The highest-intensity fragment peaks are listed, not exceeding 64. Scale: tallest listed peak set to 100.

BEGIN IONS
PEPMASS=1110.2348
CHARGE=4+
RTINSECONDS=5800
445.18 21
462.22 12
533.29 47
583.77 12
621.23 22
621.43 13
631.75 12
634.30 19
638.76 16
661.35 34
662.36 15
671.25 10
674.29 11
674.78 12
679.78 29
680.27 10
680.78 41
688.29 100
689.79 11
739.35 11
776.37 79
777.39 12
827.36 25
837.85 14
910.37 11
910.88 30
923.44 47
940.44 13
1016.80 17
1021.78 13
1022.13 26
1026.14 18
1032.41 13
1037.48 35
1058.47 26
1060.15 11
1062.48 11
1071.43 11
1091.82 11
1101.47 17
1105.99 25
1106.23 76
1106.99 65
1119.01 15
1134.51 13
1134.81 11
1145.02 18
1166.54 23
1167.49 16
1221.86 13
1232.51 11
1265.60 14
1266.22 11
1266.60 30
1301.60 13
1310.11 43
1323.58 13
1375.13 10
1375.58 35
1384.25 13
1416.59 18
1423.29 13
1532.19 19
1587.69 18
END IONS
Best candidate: DK(+57.02)NDTPQNSSSGVPSMEPDGTIESNWNEVVENFDQMNLR
Reliability: 0.25
Other candidates: -
Annotated peaks: 445.18: int(PSME), 462.22: y7²⁺, 533.29: y4, 583.77: y9²⁺, 661.35: y5, 776.37: y6, 923.44: y7, 1037.48: y8, 1062.48: y17²⁺, 1101.47: b21²⁺, 1105.99: p-NH3⁴⁺, 1106.23: p-NH3⁴⁺+i, 1119.01: y18²⁺, 1166.54: y9, 1265.60: y10

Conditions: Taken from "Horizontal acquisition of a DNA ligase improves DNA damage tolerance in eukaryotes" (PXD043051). The analysed material came from Adineta vaga. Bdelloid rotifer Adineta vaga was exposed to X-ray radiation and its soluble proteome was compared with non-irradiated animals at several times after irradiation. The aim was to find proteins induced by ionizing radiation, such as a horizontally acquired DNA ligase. The sample: material: whole animal soluble protein extract. The peptides come from proteins digested with trypsin. Data were collected on timsTOF Pro.